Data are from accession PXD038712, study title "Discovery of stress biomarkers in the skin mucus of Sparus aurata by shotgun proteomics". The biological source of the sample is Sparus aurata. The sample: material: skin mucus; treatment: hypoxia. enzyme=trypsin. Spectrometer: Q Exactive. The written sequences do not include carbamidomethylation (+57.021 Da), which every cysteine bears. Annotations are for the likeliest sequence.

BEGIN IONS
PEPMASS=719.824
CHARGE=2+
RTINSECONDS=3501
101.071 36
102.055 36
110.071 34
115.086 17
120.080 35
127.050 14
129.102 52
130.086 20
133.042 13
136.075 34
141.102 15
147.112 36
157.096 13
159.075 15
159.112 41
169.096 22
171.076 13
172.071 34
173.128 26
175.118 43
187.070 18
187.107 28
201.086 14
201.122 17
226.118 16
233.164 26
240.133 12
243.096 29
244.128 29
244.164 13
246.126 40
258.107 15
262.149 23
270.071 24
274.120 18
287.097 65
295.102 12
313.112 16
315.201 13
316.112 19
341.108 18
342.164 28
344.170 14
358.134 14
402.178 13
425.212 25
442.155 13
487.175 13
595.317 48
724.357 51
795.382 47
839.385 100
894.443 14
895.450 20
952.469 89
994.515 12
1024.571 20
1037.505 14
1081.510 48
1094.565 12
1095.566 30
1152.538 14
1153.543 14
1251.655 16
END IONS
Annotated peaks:
- 175.118: y(1) +R
- 262.149: y(2) +S
- 425.212: y(3) +Y
- 595.317: y(5) +GL
- 724.357: y(6) +E
- 839.385: y(7) +D
- 952.469: y(8) +I
- 1081.510: y(9) +E
- 1152.538: y(10) +A
- 172.071: b(2) +GN
- 287.097: b(3) +D
- 358.134: b(4) +A
- 487.175: b(5) +E
- 270.071: b(3)-NH3
- 341.108: b(4)-NH3
- 316.112: int. DAE
- 102.055: immonium E
- 136.075: immonium Y
- 1153.543: y(10) isotope
Top candidate: GNDAEIDEGLYSR, almost certain, 99%
Elemental formula: C59H91N17O25 | Matched intensity: 42% | Bond coverage: 10 of 12 | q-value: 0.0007 | From protein: E1 ubiquitin-activating enzyme (uba1, A0A671UQN0) | Taxon: Sparus aurata | Order not shown by the fragments: G1-N2, G9-L10